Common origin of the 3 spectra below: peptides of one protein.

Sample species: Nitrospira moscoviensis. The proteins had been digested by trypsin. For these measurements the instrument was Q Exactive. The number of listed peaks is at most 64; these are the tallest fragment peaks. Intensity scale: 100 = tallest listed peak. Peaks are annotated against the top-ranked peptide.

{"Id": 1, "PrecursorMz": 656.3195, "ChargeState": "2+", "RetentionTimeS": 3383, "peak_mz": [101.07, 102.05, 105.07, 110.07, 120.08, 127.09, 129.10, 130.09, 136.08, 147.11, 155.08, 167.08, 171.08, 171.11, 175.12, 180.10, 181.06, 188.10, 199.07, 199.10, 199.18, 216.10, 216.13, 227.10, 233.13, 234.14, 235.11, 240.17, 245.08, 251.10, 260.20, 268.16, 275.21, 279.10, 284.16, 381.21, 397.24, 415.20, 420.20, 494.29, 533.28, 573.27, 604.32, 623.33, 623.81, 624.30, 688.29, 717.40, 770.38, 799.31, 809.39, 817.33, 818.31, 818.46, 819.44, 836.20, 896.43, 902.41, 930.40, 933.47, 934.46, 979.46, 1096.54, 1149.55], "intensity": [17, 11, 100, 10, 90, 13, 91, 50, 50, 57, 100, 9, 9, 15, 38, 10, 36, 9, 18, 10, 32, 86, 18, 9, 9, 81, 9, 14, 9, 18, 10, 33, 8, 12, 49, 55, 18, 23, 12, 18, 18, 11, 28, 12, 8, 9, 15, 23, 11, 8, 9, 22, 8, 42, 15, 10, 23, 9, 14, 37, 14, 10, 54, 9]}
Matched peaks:
216.10,b2
1096.54,y9
136.08,immonium Y
818.46,y7
175.12,y1
933.47,y8
604.32,y5
717.40,y6
533.28,y4
199.07,b2-NH3
101.07,immonium Q
420.20,y3
188.10,a2
Peptide: SQYDTLALNMR [99%]

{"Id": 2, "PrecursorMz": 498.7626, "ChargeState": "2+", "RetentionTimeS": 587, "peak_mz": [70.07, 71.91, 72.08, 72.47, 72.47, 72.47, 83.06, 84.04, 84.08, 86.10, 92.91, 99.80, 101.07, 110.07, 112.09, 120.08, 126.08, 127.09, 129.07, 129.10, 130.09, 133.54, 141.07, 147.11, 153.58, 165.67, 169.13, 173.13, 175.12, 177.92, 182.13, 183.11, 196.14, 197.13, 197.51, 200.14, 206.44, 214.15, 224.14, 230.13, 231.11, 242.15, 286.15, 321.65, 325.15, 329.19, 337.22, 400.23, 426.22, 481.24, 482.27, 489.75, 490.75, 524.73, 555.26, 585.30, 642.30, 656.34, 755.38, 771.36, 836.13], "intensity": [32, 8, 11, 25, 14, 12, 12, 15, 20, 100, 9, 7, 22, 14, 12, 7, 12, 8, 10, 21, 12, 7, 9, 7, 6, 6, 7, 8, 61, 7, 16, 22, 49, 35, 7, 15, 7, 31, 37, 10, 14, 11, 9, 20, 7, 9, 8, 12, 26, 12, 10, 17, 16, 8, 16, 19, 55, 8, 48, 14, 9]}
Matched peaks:
86.10,immonium L/I
175.12,y1
642.30,y5
755.38,y6
224.14,b2-H2O
214.15,a2
426.22,y3
101.07,a1
321.65,y5^2
489.75,p-H2O^2
555.26,y4
84.04,immonium E-H2O
110.07,immonium H
112.09,immonium R-NH3
242.15,b2
337.22,b3-H2O
Peptide: QLLSENHR [99%]

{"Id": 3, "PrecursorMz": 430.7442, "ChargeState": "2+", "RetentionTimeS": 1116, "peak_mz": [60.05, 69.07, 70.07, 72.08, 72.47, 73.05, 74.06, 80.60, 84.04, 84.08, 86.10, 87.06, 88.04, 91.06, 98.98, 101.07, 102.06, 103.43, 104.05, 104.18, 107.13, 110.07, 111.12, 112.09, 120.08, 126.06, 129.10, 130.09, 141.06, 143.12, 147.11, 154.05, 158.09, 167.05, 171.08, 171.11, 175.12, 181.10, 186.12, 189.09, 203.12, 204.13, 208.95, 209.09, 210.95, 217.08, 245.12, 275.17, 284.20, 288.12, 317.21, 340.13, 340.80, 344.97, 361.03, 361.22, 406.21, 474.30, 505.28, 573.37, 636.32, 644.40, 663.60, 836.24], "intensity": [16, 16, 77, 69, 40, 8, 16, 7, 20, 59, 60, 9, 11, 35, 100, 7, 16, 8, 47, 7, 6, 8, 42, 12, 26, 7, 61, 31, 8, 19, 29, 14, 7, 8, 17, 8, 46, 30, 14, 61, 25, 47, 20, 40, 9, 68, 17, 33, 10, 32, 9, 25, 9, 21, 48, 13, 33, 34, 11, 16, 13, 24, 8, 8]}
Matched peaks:
72.08,immonium V
217.08,b2
189.09,a2
86.10,immonium L/I
175.12,y1
474.30,y4
288.12,b3
644.40,y6
84.04,immonium E-H2O
245.12,y2-NH3
573.37,y5
60.05,a1
102.06,immonium E
361.22,y3
112.09,immonium R-NH3
284.20,int. AVL
158.09,y1-NH3
Peptide: SEAVLVSR [99%]

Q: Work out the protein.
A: Type I restriction enzyme endonuclease subunit (NITMOv2_1464, A0A0K2GA96).

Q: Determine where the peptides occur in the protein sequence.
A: SEAVLVSR (46-53), QLLSENHR (366-373), SQYDTLALNMR (404-414).

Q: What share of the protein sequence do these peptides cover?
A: In residues: 27 of 1060, or 3%.